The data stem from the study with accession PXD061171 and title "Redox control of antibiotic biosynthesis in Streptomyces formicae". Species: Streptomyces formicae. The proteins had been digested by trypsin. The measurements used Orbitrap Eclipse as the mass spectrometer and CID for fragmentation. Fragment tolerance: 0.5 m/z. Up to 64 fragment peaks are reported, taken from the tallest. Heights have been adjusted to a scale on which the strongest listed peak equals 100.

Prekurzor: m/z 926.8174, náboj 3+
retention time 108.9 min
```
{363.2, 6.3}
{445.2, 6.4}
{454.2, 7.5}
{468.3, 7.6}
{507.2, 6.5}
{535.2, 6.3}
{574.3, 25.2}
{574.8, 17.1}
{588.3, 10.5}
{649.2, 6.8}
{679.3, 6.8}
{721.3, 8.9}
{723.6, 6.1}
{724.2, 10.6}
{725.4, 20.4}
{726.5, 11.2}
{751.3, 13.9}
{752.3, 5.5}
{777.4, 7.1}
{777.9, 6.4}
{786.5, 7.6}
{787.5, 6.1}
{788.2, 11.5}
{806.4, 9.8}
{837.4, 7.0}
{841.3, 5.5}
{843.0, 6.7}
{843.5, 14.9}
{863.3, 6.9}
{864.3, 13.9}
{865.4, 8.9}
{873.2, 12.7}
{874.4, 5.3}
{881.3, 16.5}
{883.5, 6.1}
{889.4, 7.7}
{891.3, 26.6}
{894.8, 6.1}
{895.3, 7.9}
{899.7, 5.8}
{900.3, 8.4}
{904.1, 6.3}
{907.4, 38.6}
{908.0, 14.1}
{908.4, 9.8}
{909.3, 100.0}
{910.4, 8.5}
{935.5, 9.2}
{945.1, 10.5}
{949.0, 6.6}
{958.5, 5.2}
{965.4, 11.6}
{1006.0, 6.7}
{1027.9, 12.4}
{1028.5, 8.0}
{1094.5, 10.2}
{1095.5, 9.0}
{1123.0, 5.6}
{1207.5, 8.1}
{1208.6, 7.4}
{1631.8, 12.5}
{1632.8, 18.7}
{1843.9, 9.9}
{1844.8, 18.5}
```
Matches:
  (tmtpro)-GPEHPLPDPLTLLETLTDEC(cam)AR (confidence 0.99)
PTMs: a TMTpro tag on the N-terminus and carbamidomethylation on C20
Elemental formula: C115[13C]7H197N29[15N]2O40S
Calculated mass: 2777.4230 Da
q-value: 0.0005
Protein match: DNA primase/polymerase bifunctional N-terminal domain-containing protein (KY5_2278c, A0A291Q703)
Organism: Streptomyces formicae
Measured neutral mass: 2777.430 Da
Residues the ladder does not order: P2-E3, P5-L6, P7-D8, P9-L10, T11-L12, T17-D18, E19-R22
Labelled peaks: 535.2 = y4 | 751.3 = y6 | 864.3 = y7 | 965.4 = y8 | 1094.5 = y9 | 1207.5 = y10 | 1631.8 = y14 | 1843.9 = y16 | 1027.9 = y18^2 | 806.4 = y21^3 | 588.3 = b3 | 725.4 = b4 | 363.2 = b4^2 | 935.5 = b6 | 468.3 = b6^2 | 574.3 = b8^2 | 679.3 = b10^2 | 786.5 = b12^2 | 843.0 = b13^2 | 907.4 = b14^2 | 777.4 = b12-H2O^2 | 949.0 = b15-H2O^2 | 726.5 = b4+i | 752.3 = y6+i | 865.4 = y7+i | 1095.5 = y9+i | 1208.6 = y10+i